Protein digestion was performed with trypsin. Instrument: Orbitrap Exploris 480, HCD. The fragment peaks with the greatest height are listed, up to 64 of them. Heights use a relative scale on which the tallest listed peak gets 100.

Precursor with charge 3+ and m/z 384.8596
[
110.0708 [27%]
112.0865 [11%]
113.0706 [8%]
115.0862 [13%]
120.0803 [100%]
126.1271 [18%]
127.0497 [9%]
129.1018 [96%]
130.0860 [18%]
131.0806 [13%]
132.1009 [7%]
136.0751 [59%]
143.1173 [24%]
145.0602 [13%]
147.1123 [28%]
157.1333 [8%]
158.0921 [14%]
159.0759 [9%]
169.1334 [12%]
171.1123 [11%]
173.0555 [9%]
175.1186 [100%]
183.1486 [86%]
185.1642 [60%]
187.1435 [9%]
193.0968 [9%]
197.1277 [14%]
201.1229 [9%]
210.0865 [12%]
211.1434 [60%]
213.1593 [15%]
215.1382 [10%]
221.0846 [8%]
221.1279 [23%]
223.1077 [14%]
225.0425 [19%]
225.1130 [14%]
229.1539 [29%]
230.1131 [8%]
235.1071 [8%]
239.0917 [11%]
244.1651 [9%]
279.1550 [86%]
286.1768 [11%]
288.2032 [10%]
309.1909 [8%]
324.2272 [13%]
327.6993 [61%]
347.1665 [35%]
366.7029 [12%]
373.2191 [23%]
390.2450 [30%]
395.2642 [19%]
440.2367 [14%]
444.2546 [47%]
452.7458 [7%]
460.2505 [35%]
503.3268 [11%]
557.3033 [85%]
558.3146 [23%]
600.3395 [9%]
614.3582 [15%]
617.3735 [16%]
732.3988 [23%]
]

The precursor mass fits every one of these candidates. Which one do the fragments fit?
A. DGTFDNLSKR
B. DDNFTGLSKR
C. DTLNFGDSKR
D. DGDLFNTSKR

Option A, DGTFDNLSKR. A count of matched b and y ions gives 9 for A, 3 for B, 2 for C and 3 for D.

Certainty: 99%
Annotated peaks: 175.12 is y1 | 120.08 is imm. F | 390.25 is y3 | 732.40 is y6 | 373.22 is y3-NH3 | 617.37 is y5 | 440.24 is y7(2+) | 158.09 is y1-NH3 | 145.06 is a2 | 366.70 is y6(2+) | 503.33 is y4 | 112.09 is imm. R-NH3 | 600.34 is y5-NH3 | 173.06 is b2 | 309.19 is y5(2+)